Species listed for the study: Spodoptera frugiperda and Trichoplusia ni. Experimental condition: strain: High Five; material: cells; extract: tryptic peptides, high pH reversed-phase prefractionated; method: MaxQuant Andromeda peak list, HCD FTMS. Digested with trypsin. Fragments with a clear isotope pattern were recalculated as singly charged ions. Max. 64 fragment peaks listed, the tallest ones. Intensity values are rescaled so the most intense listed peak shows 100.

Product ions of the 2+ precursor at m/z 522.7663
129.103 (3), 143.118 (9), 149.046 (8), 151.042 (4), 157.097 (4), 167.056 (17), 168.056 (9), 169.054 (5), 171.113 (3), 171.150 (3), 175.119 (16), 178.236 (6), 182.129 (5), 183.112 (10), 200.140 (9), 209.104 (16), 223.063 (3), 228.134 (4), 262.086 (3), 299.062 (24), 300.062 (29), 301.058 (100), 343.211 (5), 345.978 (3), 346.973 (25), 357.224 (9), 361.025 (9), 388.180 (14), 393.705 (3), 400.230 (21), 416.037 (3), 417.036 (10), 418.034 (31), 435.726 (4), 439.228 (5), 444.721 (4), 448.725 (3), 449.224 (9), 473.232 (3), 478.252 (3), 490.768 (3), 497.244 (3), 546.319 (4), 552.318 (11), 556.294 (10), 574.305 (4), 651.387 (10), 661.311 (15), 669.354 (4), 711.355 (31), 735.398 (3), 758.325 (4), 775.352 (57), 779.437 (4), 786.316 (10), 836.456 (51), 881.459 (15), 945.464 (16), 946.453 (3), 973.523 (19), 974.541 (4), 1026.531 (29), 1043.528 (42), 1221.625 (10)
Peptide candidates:
- VGINM(ox)NGPAR (confidence 0.99)
Mass error: -0.2 ppm | Share of listed intensity explained: 26% | Bonds covered: 7 of 9 | Taxon: Trichoplusia ni | Measured neutral mass: 1043.518 Da | Residues whose order the peaks leave open: M5-N6, P8-A9
Peak assignments:
  129.103 a2
  157.097 b2
  175.119 y1
  343.211 y3
  388.180 y7²⁺
  400.230 y4
  444.721 y8²⁺
  473.232 y9²⁺
  490.768 precursor-CH4SO²⁺
  497.244 y5-NH3
  661.311 y6
  711.355 y7-CH4SO
  758.325 y7-NH3
  775.352 y7
  881.459 y9-CH4SO
  945.464 y9